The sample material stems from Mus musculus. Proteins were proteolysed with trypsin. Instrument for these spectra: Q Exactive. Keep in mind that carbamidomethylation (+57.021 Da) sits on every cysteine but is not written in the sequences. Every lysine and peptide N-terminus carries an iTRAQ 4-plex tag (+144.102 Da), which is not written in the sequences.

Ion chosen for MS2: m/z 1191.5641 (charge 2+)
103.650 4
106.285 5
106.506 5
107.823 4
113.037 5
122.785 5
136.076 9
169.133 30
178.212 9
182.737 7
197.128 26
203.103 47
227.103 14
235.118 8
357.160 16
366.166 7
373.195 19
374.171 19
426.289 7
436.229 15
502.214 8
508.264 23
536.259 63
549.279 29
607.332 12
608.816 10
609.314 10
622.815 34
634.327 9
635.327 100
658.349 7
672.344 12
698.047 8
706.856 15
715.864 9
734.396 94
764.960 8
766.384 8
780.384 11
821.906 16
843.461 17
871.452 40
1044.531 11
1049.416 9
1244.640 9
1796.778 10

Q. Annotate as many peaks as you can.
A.
635.327,b4
734.396,b5
536.259,b3
203.103,y2
871.452,b6
622.815,b9(2+)
169.133,int PV-CO
197.128,int PV
508.264,a3
374.171,int PEF
373.195,b2
843.461,a6
821.906,b13-H2O(2+)
357.160,int CPV
706.856,b11-H2O(2+)
227.103,int PE
672.344,b10(2+)
607.332,a4
780.384,b12(2+)
715.864,b11(2+)
136.076,immonium Y
235.118,int HP
366.166,y3

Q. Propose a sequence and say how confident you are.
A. NNYVVHPEFVSETCPVYPS
How sure: 99%

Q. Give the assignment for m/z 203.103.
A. What appears at m/z 203.103 is y2, namely the last 2 residues (PS), charge 1+.

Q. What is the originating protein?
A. Sperm microtubule inner protein 6 (Spmip6, F7CUE2), residues 197 to 215.

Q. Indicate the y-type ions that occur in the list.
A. y2 and y3.

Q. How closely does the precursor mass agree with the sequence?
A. Calculated m/z 1191.5633 implies an error of +0.7 ppm.